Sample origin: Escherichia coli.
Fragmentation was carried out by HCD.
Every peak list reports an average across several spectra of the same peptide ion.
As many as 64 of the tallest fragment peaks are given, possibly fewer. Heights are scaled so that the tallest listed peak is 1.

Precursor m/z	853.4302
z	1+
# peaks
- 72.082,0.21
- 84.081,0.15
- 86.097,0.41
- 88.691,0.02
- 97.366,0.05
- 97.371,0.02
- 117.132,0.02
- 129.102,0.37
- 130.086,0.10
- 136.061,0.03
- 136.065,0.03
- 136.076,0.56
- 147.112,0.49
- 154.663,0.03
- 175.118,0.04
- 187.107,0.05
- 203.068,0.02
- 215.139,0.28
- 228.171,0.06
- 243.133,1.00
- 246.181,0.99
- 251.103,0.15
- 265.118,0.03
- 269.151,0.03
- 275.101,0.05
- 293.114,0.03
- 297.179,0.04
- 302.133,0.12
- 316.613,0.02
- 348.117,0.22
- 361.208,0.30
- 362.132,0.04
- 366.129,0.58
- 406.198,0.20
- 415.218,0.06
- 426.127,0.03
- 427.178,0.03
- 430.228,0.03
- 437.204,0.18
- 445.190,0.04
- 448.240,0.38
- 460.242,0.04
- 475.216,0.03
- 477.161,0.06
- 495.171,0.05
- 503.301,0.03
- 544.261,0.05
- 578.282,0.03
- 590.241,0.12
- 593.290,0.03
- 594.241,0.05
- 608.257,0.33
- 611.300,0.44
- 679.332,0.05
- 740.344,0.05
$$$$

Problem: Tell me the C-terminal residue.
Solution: Lysine [K].

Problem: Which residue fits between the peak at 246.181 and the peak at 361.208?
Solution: gap=115.027; residue=aspartate (D); residue mass=115.027

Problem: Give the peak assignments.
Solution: [(147.112, "y1"), (246.181, "y2"), (361.208, "y3"), (448.240, "y4"), (611.300, "y5"), (740.344, "y6"), (243.133, "b2"), (406.198, "b3"), (608.257, "b5"), (129.102, "y1-H2O"), (228.171, "y2-H2O"), (430.228, "y4-H2O"), (593.290, "y5-H2O"), (475.216, "b4-H2O"), (590.241, "b5-H2O"), (215.139, "a2"), (203.068, "int. SD"), (251.103, "int. YS"), (265.118, "int. EY-CO"), (275.101, "int. EY-H2O"), (293.114, "int. EY"), (302.133, "int. SDV"), (348.117, "int. YSD-H2O"), (366.129, "int. YSD"), (495.171, "int. EYSD"), (72.082, "V immonium"), (84.081, "K-NH3 immonium"), (86.097, "L/I immonium"), (136.076, "Y immonium")]

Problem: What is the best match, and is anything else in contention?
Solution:
#1 LEYSDVK: 99%

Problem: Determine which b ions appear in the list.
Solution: b2, b3 and b5.

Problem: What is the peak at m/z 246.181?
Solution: The ion at m/z 246.181 is y2, corresponding to the last 2 residues (VK), charge 1+.

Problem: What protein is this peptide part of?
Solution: Fumarate reductase flavoprotein subunit (frdA, P00363), residues 564 to 570.